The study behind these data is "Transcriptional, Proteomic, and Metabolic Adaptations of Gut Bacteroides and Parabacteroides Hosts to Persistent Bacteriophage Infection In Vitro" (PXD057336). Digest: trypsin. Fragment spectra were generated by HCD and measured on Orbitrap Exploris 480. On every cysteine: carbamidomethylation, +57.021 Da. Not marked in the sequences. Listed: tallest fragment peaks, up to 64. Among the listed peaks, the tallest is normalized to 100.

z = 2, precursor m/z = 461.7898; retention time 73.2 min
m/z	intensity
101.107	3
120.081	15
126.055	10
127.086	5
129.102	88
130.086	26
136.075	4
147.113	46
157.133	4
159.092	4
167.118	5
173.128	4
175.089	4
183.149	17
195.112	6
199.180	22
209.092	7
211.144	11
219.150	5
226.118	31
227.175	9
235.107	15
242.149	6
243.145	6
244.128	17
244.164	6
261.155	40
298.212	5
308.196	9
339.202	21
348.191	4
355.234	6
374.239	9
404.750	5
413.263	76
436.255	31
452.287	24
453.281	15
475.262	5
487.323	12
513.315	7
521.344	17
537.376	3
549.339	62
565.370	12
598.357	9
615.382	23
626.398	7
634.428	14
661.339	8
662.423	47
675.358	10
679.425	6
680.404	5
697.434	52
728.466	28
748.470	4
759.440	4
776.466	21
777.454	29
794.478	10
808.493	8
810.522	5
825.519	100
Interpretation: PPLQLINK
Posterior probability: 0.99
Modified residues: none
Molecular formula: C43H75N11O11
Precursor mass error: +0.3 ppm
Share of listed intensity explained: 77%
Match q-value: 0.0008
Protein: Isoleucine--tRNA ligase (ileS, A0A6N2TT18)
Organism: Bacteroides intestinalis
Specificity: one end was not made by the enzyme
Order not fixed by the main ion series: none
Peak identities: 147.113 y1+; 261.155 y2+; 374.239 y3+; 487.323 y4+; 244.164 y4++; 615.382 y5+; 728.466 y6+; 825.519 y7+; 413.263 y7++; 195.112 b2+; 308.196 b3+; 436.255 b4+; 549.339 b5+; 662.423 b6+; 776.466 b7+; 129.102 y1-H2O+; 130.086 y1-NH3+; 243.145 y2-H2O+; 244.128 y2-NH3+; 598.357 y5-NH3+; 808.493 y7-NH3+; 404.750 y7-NH3++; 759.440 b7-NH3+; 167.118 a2+; 521.344 a5+; 634.428 a6+; 748.470 a7+; 453.281 p-NH3++; 183.149 int PL-CO; 199.180 int LI-CO; 211.144 int PL; 227.175 int LI; 242.149 int LQ; 339.202 int PLQ; 355.234 int LQL; 452.287 int PLQL; 565.370 int PLQLI; 101.107 immonium K